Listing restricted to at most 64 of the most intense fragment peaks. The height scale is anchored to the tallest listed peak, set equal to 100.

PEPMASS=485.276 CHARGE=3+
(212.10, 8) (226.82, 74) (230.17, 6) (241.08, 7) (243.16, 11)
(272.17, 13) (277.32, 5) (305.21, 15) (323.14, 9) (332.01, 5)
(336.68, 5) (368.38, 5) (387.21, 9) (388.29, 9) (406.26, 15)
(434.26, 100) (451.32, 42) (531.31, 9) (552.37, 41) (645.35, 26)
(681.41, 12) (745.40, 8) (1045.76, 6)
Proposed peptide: (tmtpro)-EPNQETK(tmtpro)
Estimated probability: 99%
Calculated monoisotopic mass: 1452.8070 Da
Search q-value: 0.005
From protein: carbonic anhydrase (Bd1735, Q6MMA1)
Location: 72-78
Protein's organism: Bdellovibrio bacteriovorus
Observed mass: 1452.806 Da
Order taken from the database: none
Peak assignments: {"212.10": "PN internal", "305.21": "whole tag", "406.26": "a1", "434.26": "b1", "451.32": "y1", "531.31": "b2", "552.37": "y2", "645.35": "b3", "681.41": "y3"}

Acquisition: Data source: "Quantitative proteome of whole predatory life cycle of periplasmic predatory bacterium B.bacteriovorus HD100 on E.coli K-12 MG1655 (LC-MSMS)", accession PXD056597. Sample: Bdellovibrio bacteriovorus HD100. Sample details: strain: HD100 and K-12 MG1655; material: cell pellet; genotype: wild type; medium: Ca/HEPES buffer. Digestion was done with trypsin. Data acquired on Orbitrap Fusion Lumos.